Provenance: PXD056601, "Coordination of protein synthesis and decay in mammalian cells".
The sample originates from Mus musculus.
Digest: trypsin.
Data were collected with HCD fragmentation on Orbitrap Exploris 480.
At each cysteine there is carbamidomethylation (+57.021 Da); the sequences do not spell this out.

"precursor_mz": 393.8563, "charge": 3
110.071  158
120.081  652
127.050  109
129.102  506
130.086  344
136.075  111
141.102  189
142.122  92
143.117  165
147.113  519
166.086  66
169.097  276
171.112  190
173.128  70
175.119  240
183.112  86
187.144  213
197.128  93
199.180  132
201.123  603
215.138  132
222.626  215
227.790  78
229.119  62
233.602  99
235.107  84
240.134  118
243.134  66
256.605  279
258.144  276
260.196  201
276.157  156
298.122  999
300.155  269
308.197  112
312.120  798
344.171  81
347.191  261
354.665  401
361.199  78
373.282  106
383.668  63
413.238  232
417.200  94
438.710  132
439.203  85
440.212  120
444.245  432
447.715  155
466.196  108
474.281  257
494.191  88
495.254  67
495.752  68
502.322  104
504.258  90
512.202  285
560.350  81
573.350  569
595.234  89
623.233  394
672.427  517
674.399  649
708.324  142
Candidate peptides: {"KERDM[+15.9949]DELK": "high, 90%"}
Chemical formula: C47H82N14O19S; Monoisotopic mass: 1178.5601 Da; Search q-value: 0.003; From protein: Sodium/potassium-transporting ATPase subunit alpha-1 (Atp1a1, Q8VDN2); Order taken from the database: K1-E2, D4-E7
Identified fragments:
y1+	147.113
y1-H2O+	129.102
y1-NH3+	130.086
b2+	258.144
y2+	260.196
b2-H2O+	240.134
y6++	383.668